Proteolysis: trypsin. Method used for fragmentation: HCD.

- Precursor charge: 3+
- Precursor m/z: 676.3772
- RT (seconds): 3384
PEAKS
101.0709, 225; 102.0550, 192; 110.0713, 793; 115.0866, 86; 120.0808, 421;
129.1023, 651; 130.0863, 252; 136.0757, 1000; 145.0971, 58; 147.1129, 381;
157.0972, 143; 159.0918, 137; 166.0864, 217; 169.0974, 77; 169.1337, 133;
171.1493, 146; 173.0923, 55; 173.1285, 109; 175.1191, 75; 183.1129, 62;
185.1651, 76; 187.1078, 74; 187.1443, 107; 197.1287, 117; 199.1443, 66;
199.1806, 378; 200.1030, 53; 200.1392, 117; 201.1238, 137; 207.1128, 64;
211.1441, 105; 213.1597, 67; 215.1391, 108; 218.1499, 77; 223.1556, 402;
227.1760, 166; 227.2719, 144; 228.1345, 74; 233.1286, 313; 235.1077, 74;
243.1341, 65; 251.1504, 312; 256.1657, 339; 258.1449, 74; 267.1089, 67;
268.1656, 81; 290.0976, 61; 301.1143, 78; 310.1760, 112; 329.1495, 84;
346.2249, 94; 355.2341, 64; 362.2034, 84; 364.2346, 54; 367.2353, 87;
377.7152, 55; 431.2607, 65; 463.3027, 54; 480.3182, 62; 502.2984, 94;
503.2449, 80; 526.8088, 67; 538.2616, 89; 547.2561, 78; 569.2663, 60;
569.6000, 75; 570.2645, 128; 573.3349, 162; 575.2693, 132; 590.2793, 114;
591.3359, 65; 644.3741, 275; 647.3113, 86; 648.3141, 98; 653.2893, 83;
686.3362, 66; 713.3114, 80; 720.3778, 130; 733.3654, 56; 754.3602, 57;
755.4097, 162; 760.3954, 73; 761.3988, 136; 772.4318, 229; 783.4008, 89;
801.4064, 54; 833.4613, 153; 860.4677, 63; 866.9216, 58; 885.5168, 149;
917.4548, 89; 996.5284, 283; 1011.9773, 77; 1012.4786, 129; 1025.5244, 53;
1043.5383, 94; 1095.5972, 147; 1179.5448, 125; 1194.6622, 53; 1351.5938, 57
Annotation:
| m/z | ion |
|---|---|
| 101.0709 | Q immonium |
| 102.0550 | E immonium |
| 129.1023 | y1-H2O |
| 130.0863 | y1-NH3 |
| 147.1129 | y1 |
| 199.1806 | a2 |
| 200.1392 | y2-H2O |
| 201.1238 | y2-NH3 |
| 218.1499 | y2 |
| 227.1760 | b2 |
| 258.1449 | int. ISG |
| 431.2607 | y4 |
| 502.2984 | y5 |
| 573.3349 | y6 |
| 644.3741 | y7 |
| 755.4097 | y8-NH3 |
| 772.4318 | y8 |
| 783.4008 | b9-H2O |
| 801.4064 | b9 |
| 885.5168 | y9 |
| 1025.5244 | b11-H2O |
| 1043.5383 | b11 |
Peptide matches:
  IISGTNAGSLEVIQAAANVAK: tentative, 50%
  IISGTNAGSIEVIQAAANVAK: tentative, 50%
Mass alone cannot separate the I and L versions.